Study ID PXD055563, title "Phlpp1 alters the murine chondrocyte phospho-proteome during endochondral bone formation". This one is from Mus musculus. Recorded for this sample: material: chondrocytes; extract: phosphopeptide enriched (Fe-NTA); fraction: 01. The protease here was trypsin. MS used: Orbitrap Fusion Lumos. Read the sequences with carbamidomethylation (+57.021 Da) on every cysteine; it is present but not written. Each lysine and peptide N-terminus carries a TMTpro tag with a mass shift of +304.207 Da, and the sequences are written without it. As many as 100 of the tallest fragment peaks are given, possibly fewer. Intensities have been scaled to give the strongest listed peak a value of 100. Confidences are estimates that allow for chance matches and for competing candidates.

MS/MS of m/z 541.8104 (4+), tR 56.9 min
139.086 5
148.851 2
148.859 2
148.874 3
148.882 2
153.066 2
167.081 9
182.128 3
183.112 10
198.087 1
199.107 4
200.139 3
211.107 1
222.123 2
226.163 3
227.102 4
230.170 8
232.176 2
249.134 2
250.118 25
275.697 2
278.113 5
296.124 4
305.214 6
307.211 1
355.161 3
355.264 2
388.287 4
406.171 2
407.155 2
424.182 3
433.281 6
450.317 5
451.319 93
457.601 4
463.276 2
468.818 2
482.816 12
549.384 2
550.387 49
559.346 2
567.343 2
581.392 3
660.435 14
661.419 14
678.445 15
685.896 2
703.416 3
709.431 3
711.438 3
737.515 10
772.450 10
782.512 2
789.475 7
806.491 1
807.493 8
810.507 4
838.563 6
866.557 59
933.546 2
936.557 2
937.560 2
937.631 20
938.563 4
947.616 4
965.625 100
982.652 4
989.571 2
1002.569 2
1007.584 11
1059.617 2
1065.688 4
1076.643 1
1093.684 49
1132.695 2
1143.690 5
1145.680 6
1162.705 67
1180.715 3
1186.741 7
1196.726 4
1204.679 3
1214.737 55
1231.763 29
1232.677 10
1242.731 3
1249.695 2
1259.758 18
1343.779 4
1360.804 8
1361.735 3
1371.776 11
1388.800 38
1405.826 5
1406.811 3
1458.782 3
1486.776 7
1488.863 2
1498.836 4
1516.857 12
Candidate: KEVQS[+79.9663]PEQVK (firm)
Mods: phosphorylation on S5
Error: +0.1 ppm
Intensity explained: 62%
Bond coverage: 8 of 9
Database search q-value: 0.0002
Protein: Bcl-2-associated transcription factor 1 (Bclaf1, Q8K019)
Taxon: Mus musculus
Observed mass: 2163.212 Da
Order not fixed by the main ion series: S5-P6
Ion assignments: [(199.107, "PE-CO internal"), (226.163, "y1²⁺"), (227.102, "PE internal"), (275.697, "y2²⁺"), (305.214, "whole tag"), (355.161, "PEQ internal"), (451.319, "y1"), (550.387, "y2"), (660.435, "y3-H2O"), (661.419, "y3-NH3"), (678.445, "y3"), (737.515, "b1"), (789.475, "y4-H2O"), (807.493, "y4"), (838.563, "a2"), (866.557, "b2"), (937.631, "a3"), (947.616, "b3-H2O"), (965.625, "b3"), (1065.688, "a4"), (1093.684, "b4"), (1162.705, "b5-H3PO4"), (1259.758, "b6-H3PO4"), (1388.800, "b7-H3PO4"), (1458.782, "a7"), (1486.776, "b7"), (1516.857, "b8-H3PO4")]